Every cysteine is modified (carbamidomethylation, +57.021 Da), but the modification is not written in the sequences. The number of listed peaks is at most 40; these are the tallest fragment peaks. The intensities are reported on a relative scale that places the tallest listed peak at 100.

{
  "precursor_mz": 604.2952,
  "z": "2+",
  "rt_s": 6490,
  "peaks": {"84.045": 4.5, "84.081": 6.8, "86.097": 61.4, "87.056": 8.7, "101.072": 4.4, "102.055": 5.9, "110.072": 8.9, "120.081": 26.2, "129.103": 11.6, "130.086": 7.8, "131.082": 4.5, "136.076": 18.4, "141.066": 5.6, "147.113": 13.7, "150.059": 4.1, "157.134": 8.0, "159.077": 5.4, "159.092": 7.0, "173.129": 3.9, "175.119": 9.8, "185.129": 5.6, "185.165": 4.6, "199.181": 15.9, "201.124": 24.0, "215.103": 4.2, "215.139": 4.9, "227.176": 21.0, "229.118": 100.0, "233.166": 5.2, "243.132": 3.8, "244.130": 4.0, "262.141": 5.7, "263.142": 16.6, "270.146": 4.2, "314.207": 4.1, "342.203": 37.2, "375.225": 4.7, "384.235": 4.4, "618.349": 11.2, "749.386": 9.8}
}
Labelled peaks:
147.113  y1
262.141  y2
375.225  y3
618.349  y6
749.386  y7
159.077  b2
129.103  y1-H2O
130.086  y1-NH3
244.130  y2-H2O
141.066  b2-H2O
131.082  a2
84.081  K-NH3 immonium
86.097  L/I immonium
87.056  N immonium
159.092  W immonium
Assignment: GTNWMGSVLDK (prob. 99%)
Mods: none
Molecular formula: C52H82N14O17S
Cleavages seen: 6 of 10
Source protein: NADAR domain-containing protein (CELE_T24A6.7, O61936)
Measured neutral mass: 1206.576 Da

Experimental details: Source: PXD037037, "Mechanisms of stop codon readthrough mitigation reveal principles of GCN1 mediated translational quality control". Organisms in this study: Caenorhabditis elegans and Homo sapiens. For digestion, trypsin was used. Instrument: Q Exactive HF (fragmentation by HCD).